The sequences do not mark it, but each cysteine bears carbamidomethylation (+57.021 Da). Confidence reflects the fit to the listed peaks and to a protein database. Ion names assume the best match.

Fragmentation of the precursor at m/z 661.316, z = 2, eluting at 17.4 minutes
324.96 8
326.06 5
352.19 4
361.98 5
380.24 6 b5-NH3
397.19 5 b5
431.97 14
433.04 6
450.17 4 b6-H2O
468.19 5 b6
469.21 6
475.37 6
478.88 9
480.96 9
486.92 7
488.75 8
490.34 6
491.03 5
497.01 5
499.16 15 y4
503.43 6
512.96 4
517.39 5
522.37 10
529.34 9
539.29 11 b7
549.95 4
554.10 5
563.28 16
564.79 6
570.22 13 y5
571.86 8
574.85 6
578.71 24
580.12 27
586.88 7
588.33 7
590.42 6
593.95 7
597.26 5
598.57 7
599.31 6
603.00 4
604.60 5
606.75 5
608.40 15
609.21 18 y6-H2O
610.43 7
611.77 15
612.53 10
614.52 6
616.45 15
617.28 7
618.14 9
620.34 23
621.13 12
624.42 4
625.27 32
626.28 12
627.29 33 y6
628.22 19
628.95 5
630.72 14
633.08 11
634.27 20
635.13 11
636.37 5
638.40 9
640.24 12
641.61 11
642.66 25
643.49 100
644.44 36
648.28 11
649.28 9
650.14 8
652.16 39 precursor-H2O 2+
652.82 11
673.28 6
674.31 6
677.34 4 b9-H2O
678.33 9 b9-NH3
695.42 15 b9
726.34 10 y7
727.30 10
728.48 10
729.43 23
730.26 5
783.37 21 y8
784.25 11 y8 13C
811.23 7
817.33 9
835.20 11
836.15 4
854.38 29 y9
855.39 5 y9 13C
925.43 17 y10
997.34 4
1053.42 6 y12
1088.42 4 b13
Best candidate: GPNGAAAGVGAQHSQ (prob. 0.99)
Modifications: none; Calculated monoisotopic mass: 1320.6171 Da; Backbone bonds with an ion: 9 of 14; Neutral mass: 1320.617 Da; Order not shown by the fragments: G1-N3, G4-A5, Q12-H13, S14-Q15

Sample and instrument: Proteins were cut into peptides with trypsin. For these spectra the fragmentation method was CID. Fragment tolerance: 0.5 m/z.